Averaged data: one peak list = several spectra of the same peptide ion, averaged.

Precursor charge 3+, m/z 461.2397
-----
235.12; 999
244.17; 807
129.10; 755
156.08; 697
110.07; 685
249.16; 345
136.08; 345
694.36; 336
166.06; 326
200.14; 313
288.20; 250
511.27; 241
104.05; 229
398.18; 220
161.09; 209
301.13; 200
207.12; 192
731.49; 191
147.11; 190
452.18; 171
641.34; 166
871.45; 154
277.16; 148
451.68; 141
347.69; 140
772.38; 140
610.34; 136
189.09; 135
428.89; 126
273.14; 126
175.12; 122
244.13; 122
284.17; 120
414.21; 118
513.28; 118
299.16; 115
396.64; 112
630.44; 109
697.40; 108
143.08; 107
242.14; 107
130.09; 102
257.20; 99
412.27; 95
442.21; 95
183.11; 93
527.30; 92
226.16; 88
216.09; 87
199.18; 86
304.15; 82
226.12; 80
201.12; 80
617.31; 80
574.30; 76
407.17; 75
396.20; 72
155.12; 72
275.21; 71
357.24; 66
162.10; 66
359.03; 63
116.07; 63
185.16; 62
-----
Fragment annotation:
- y1 +H, 156.08
- y2 +K, 284.17
- y3 +K, 412.27
- y4 +D, 527.30
- y5 +N, 641.34
- y6 +M, 772.38
- y7 +V, 871.45
- y9++ +YI, 574.30
- y10+++ +H, 428.89
- b2 +PH, 235.12
- b3 +Y, 398.18
- b4 +I, 511.27
- b5 +V, 610.34
- a2, 207.12
- internal HYI, 414.21
- internal HYIV, 513.28
- immonium M, 104.05
- immonium H, 110.07
- immonium Y, 136.08
Likeliest peptide: PHYIVMNDKKH
Match confidence: almost certain, 99%
PTMs: none | Chemical formula: C62H96N18O16S | Protein match: Glutamate/gamma-aminobutyrate antiporter (gadC, P63235) | Residues: 501-511 | Protein's organism: Escherichia coli | Residues whose order the peaks leave open: none

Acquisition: Sampled organism(s): Escherichia coli. Spectra were acquired by HCD fragmentation.